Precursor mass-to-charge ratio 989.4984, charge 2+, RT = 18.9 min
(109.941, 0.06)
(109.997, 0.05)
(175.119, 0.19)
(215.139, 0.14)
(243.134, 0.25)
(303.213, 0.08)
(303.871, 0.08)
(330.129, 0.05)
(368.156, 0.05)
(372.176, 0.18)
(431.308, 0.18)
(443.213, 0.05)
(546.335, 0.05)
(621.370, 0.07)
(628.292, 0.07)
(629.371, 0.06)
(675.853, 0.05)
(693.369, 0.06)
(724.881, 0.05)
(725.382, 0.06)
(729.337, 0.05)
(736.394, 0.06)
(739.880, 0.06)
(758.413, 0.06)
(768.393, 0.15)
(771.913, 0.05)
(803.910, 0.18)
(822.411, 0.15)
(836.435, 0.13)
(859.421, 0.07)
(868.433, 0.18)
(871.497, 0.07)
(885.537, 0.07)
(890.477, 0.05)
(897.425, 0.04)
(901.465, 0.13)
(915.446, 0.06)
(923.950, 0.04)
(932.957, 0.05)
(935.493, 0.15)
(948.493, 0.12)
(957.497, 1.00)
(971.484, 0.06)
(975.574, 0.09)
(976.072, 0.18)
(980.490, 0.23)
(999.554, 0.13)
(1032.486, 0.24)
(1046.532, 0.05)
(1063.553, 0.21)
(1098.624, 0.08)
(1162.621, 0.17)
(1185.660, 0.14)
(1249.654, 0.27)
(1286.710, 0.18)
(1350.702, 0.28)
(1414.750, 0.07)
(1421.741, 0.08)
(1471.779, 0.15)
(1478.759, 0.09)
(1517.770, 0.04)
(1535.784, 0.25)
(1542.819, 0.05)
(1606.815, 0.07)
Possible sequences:
1. LEEAGGATSVQIEM[Oxidation]N[Deamidated]KKR: near certain, 99%
Modified residues: oxidation on M14 and deamidation on N15
Calculated monoisotopic mass: 1976.9837 Da
Intensity explained: 82%
Bonds covered: 17 of 17
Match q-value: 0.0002
Measured neutral mass: 1976.982 Da
Order not shown by the fragments: none
Fragment ions:
(109.941, 0.06) = n/a
(109.997, 0.05) = n/a
(175.119, 0.19) = y1
(215.139, 0.14) = a2
(243.134, 0.25) = b2
(303.213, 0.08) = y2
(303.871, 0.08) = n/a
(330.129, 0.05) = internal-EEA
(368.156, 0.05) = n/a
(372.176, 0.18) = b3
(431.308, 0.18) = y3
(443.213, 0.05) = b4
(546.335, 0.05) = y4
(621.370, 0.07) = n/a
(628.292, 0.07) = b7
(629.371, 0.06) = y5-CH4SO
(675.853, 0.05) = y11 2+
(693.369, 0.06) = y5
(724.881, 0.05) = n/a
(725.382, 0.06) = n/a
(729.337, 0.05) = b8
(736.394, 0.06) = y14-CH4SO 2+
(739.880, 0.06) = y13 2+
(758.413, 0.06) = y6-CH4SO
(768.393, 0.15) = y14 2+
(771.913, 0.05) = y15-CH4SO 2+
(803.910, 0.18) = y15 2+
(822.411, 0.15) = y6
(836.435, 0.13) = y16-CH4SO 2+
(859.421, 0.07) = y16-H2O 2+
(868.433, 0.18) = y16 2+
(871.497, 0.07) = y7-CH4SO
(885.537, 0.07) = n/a
(890.477, 0.05) = n/a
(897.425, 0.04) = b10-H2O
(901.465, 0.13) = n/a
(915.446, 0.06) = b10
(923.950, 0.04) = y17-H2O 2+
(932.957, 0.05) = y17 2+
(935.493, 0.15) = y7
(948.493, 0.12) = n/a
(957.497, 1.00) = p-CH4SO 2+
(971.484, 0.06) = n/a
(975.574, 0.09) = n/a
(976.072, 0.18) = n/a
(980.490, 0.23) = p-H2O 2+
(999.554, 0.13) = y8-CH4SO
(1032.486, 0.24) = n/a
(1046.532, 0.05) = y8-NH3
(1063.553, 0.21) = y8
(1098.624, 0.08) = y9-CH4SO
(1162.621, 0.17) = y9
(1185.660, 0.14) = y10-CH4SO
(1249.654, 0.27) = y10
(1286.710, 0.18) = y11-CH4SO
(1350.702, 0.28) = y11
(1414.750, 0.07) = n/a
(1421.741, 0.08) = y12
(1471.779, 0.15) = y14-CH4SO
(1478.759, 0.09) = y13
(1517.770, 0.04) = y14-H2O
(1535.784, 0.25) = y14
(1542.819, 0.05) = y15-CH4SO
(1606.815, 0.07) = y15

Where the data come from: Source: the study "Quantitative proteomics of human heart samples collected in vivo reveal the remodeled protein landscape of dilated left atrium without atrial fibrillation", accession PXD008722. The sample under study is from Homo sapiens. Digestion protease: trypsin. Tandem mass spectra were obtained on Q Exactive by means of HCD fragmentation.